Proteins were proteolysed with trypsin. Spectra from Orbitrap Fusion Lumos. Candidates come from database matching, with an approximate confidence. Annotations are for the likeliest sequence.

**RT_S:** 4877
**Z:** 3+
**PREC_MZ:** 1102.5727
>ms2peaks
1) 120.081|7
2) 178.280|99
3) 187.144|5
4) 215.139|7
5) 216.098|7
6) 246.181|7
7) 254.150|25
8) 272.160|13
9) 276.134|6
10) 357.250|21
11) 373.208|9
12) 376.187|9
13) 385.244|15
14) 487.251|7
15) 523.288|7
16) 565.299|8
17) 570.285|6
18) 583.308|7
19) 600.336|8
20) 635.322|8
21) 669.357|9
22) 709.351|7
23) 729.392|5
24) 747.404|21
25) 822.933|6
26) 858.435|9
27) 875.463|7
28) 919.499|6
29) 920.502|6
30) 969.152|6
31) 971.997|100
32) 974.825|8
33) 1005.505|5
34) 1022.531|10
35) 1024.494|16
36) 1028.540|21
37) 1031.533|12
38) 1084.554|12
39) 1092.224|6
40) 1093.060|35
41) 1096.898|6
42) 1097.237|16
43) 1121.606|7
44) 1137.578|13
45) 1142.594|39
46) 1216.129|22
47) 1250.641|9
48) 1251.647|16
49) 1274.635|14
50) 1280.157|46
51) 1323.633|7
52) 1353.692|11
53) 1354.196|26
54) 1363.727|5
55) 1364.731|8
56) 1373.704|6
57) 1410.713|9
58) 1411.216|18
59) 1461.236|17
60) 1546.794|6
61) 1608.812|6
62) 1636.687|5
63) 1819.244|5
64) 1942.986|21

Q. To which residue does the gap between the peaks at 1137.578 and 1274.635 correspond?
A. Subtraction gives 137.057, which matches the residue mass of histidine (H) (137.059).

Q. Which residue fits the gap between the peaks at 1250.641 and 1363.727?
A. The step is 113.086; leucine or isoleucine (L/I) has residue mass 113.084 and matches it.

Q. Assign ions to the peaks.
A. 246.181 y(2); 523.288 y(4); 709.351 y(6); 1024.494 y(9); 1137.578 y(10); 1274.635 y(11); 1373.704 y(12); 822.933 y(15)²⁺; 1942.986 y(19); 971.997 y(19)²⁺; 1028.540 y(20)²⁺; 1093.060 y(21)²⁺; 1142.594 y(22)²⁺; 1216.129 y(23)²⁺; 1251.647 y(24)²⁺; 1280.157 y(25)²⁺; 1353.692 y(26)²⁺; 1410.713 y(27)²⁺; 1461.236 y(28)²⁺; 215.139 b(2); 272.160 b(3); 385.244 b(4); 600.336 b(6); 747.404 b(7); 875.463 b(9); 1022.531 b(10); 1121.606 b(11); 1250.641 b(12); 1363.727 b(13); 1084.554 y(21)-NH3²⁺; 254.150 b(3)-H2O; 583.308 b(6)-NH3; 729.392 b(7)-H2O; 858.435 b(9)-NH3; 1005.505 b(10)-NH3; 187.144 a(2); 357.250 a(4); 1096.898 precursor-NH3³⁺; 216.098 internal-TN; 276.134 internal-FGA; 373.208 internal-TGIT; 376.187 internal-FVE; 120.081 F immonium; 1097.237 precursor-NH3³⁺+i; 1354.196 y(26)²⁺+i; 1364.731 b(13)+i; 1411.216 y(27)²⁺+i

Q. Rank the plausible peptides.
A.
1) ITGITNFGAFVELPGGSTGLVHISEVADNYVK (prob. 99%)